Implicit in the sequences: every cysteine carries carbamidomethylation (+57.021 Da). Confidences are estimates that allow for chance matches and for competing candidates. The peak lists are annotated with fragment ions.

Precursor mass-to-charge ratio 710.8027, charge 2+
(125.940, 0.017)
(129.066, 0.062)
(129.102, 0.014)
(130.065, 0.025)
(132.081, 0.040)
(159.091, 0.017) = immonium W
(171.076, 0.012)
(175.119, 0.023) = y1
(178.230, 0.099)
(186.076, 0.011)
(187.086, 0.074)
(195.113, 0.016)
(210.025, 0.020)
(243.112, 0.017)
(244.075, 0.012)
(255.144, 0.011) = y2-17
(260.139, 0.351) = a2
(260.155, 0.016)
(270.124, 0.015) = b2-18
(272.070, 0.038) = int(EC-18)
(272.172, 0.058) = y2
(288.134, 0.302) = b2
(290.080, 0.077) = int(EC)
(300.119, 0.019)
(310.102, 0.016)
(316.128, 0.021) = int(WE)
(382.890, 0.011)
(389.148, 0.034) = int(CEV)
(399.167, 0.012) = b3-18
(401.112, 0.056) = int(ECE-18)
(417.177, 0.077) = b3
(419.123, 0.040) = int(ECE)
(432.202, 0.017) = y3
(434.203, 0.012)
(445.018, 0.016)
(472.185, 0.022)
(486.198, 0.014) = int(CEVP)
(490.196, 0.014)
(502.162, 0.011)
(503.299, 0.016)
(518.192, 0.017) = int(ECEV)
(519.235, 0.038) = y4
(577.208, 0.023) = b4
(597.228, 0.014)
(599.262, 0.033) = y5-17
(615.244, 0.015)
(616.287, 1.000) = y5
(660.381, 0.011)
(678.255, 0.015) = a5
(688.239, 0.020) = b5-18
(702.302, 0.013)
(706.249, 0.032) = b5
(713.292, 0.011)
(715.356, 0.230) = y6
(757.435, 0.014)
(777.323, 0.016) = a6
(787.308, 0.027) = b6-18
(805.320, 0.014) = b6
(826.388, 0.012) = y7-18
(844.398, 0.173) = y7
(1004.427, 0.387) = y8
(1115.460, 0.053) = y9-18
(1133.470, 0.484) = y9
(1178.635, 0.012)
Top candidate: TWECEVPSCPR
Confidence in the match: 99%
Modified residues: only the fixed ones; Calculated monoisotopic mass: 1419.5911 Da; Intensity explained: 85%; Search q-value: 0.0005; Measured neutral mass: 1419.591 Da; Residues the ladder does not order: T1-W2

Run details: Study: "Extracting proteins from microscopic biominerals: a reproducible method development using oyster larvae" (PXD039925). Derived from Magallana hongkongensis. Sample details: material: larval shell; time: larva. Protease for the digest: trypsin. Tandem mass spectra were obtained on Orbitrap Fusion Lumos by means of HCD fragmentation.